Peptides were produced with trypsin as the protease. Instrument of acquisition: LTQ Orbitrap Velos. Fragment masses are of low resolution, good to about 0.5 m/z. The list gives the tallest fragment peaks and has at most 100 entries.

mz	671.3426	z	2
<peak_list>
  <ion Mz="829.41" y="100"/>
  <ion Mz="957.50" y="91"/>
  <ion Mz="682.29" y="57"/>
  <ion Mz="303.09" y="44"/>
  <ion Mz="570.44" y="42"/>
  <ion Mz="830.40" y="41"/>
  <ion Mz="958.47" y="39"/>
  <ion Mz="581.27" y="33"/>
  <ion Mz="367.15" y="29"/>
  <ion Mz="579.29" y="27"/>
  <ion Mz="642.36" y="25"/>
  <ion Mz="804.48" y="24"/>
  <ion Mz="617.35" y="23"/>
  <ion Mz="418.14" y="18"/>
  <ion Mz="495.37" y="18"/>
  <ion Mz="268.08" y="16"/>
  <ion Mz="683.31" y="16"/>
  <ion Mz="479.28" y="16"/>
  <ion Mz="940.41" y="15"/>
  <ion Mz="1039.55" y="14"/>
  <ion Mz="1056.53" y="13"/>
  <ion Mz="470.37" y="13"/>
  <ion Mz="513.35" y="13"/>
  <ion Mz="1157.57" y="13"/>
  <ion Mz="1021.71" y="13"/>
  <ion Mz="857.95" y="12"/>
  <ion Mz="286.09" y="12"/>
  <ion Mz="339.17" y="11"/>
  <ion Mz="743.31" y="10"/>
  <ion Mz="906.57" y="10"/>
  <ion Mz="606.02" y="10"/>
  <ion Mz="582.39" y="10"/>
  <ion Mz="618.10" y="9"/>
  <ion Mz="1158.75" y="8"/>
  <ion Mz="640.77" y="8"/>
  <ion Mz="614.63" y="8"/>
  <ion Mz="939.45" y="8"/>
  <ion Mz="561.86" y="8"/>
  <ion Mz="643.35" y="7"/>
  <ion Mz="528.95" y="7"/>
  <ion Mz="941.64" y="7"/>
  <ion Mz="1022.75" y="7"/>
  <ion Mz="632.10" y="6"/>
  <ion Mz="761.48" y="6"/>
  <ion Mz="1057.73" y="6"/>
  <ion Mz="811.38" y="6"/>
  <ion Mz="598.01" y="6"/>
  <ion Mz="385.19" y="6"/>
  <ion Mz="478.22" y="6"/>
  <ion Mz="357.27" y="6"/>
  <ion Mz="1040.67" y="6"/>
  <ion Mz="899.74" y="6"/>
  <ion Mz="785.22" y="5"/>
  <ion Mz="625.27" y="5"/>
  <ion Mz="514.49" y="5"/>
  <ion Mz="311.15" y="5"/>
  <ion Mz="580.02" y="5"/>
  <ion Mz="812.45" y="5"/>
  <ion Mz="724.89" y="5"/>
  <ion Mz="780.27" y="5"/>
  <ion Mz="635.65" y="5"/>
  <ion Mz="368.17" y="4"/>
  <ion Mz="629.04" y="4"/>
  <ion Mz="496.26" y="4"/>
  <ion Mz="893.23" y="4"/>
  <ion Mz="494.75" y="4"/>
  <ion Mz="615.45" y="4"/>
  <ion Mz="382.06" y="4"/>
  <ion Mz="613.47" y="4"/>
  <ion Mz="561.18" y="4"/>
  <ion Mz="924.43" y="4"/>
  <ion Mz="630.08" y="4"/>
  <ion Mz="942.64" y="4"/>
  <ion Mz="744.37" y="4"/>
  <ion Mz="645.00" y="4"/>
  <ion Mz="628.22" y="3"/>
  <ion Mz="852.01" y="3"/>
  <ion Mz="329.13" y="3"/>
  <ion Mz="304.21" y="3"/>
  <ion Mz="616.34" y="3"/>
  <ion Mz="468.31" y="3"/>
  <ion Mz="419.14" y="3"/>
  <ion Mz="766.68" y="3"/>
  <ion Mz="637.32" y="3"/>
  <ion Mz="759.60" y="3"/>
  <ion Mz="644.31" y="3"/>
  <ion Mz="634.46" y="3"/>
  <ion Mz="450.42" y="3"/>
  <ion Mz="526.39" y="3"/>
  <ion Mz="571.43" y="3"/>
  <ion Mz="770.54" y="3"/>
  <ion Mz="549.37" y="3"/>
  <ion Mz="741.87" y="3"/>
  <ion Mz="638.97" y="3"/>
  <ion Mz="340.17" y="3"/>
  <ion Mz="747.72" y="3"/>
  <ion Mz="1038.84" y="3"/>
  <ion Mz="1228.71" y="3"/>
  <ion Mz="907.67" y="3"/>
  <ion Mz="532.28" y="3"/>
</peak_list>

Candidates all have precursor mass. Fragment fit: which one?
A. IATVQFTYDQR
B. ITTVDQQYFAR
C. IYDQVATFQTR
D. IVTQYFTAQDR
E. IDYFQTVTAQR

(A)
The b and y ions that match come to 19 for A, 4 for B, 2 for C, 6 for D and 4 for E.

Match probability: 0.99
Fragment ions: {"y6+": 829.41, "y7+": 957.50, "y5+": 682.29, "y2+": 303.09, "y9-H2O++": 570.44, "y6+ M+1": 830.40, "y7+ M+1": 958.47, "y4+": 581.27, "b4-H2O+": 367.15, "y9++": 579.29, "b6-H2O+": 642.36, "y3+": 418.14, "b5-H2O+": 495.37, "b3-H2O+": 268.08, "y5+ M+1": 683.31, "y7++": 479.28, "y7-NH3+": 940.41, "b9+": 1039.55, "y8+": 1056.53, "y7-H2O++": 470.37, "b5+": 513.35, "y9+": 1157.57, "b3+": 286.09, "b8-H2O+": 906.57, "y10-H2O++": 606.02, "y4+ M+1": 582.39, "y9+ M+1": 1158.75, "y7-H2O+": 939.45, "b7+": 761.48, "y6-H2O+": 811.38, "b4+": 385.19, "a4+": 357.27, "b9+ M+1": 1040.67, "b5+ M+1": 514.49, "b4-H2O+ M+1": 368.17, "b8+": 924.43, "y3+ M+1": 419.14, "y10+": 1228.71, "b8-H2O+ M+1": 907.67}